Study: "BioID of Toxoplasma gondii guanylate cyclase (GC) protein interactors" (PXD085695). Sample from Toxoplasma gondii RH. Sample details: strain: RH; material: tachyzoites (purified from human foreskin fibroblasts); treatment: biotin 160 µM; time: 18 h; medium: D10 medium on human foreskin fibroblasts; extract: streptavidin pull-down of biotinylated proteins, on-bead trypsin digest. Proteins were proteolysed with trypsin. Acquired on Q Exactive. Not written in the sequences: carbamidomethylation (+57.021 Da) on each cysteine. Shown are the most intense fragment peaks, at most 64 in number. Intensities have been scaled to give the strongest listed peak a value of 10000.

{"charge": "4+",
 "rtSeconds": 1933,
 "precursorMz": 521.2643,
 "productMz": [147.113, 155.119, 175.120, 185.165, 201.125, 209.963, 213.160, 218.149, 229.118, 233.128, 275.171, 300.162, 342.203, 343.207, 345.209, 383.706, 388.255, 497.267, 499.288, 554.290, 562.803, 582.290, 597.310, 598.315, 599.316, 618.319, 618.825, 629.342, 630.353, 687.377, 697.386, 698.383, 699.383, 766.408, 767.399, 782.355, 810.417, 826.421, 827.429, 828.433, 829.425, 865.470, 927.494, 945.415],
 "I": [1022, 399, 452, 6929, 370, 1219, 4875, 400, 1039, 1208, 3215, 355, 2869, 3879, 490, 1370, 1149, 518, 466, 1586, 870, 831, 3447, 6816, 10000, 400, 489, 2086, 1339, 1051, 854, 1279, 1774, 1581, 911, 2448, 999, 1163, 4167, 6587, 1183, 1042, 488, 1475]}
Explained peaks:
mz,ion
147.113,y1
218.149,y2
275.171,y3
388.255,y4
630.353,y6
687.377,y7
629.342,b5
766.408,b6
383.706,b6++
865.470,b7
497.267,b8++
554.290,b10++
618.319,b11++
201.125,y2-NH3
499.288,y5-NH3
342.203,internal-EIV
618.825,b11++ M+1
Proposed peptide: MREIVHVQGGQCGNQIGAK
Assignment confidence: 99%
Modified residues: only the fixed ones | Calculated mass: 2081.0259 Da | Precursor mass error: +1.1 ppm | Bonds covered: 12 of 18 | Source protein: Tubulin beta chain (P10878) | Location: 1-19 | Organism: Toxoplasma gondii | Observed mass: 2081.028 Da | Order not fixed by the main ion series: M1-V5, N14-Q15